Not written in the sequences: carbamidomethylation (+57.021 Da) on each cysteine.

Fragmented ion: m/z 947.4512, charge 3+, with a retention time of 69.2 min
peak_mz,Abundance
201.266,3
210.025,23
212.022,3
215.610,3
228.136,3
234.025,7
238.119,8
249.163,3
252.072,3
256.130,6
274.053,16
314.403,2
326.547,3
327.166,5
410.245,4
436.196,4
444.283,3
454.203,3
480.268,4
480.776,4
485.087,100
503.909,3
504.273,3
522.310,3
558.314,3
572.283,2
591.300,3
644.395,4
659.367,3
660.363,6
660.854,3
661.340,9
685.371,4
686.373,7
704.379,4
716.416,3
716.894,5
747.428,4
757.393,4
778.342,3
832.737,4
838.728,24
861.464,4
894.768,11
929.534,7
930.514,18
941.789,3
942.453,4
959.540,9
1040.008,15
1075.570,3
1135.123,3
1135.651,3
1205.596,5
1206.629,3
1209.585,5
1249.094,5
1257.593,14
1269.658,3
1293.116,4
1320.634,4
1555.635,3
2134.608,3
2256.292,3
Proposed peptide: ASPAPGSGHPEGPGAHLDMN[Deamidated]SLDRAQAAK
How sure: strong
Modified residues: deamidation on N20
Monoisotopic mass: 2839.3308 Da
Error: +0.4 ppm
Share of listed intensity explained: 22%
Bonds covered: 8 of 28
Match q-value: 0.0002
Organism: Homo sapiens
Neutral mass: 2839.332 Da
Identified fragments:
644.395,y6
959.540,y9 +SLD
480.268,y9^2
1205.596,y11 +MN[Deamidated]
1320.634,y12 +D
1040.008,y20^2
1257.593,y25^2
1293.116,y26^2 +A
894.768,y27^3 +P
256.130,b3 +ASP
327.166,b4 +A
1249.094,y25-17^2
238.119,b3-18
228.136,a3
941.789,prec-17^3

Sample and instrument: Organisms in this study: Homo sapiens and Mus musculus. Protein digestion was performed with trypsin. MS instrument: Q Exactive.